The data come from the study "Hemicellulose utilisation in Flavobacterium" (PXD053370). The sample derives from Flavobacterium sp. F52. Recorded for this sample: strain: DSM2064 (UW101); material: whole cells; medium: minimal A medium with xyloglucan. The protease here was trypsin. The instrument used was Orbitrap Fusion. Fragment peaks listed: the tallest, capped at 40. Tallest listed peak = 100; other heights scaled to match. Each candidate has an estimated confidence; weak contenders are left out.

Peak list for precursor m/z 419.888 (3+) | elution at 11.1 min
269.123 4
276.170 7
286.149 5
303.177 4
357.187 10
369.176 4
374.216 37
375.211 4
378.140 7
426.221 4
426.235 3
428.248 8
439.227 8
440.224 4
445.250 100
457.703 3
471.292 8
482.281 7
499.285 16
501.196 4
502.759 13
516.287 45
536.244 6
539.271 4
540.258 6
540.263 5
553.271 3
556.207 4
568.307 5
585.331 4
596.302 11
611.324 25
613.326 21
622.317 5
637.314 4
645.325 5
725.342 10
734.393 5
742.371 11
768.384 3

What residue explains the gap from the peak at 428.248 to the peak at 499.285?
The distance between the peaks is 71.037, which fits the residue mass of alanine (A), 71.037.

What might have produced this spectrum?
1) KIADANEAAAQR: 0.99

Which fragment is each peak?
445.250: y4, 516.287: y5, 374.216: y3, 613.326: b6, 499.285: b5, 596.302: b6-NH3, 742.371: b7, 725.342: b7-NH3, 357.187: y3-NH3, 471.292: a5, 428.248: b4, 645.325: y6, 286.149: y2-NH3, 303.177: y2, 585.331: a6

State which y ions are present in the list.
y2, y3, y4, y5 and y6.

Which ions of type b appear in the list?
b4, b5, b6 and b7.

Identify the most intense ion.
m/z 445.250 is y4: the last 4 residues (AAQR), charge 1+.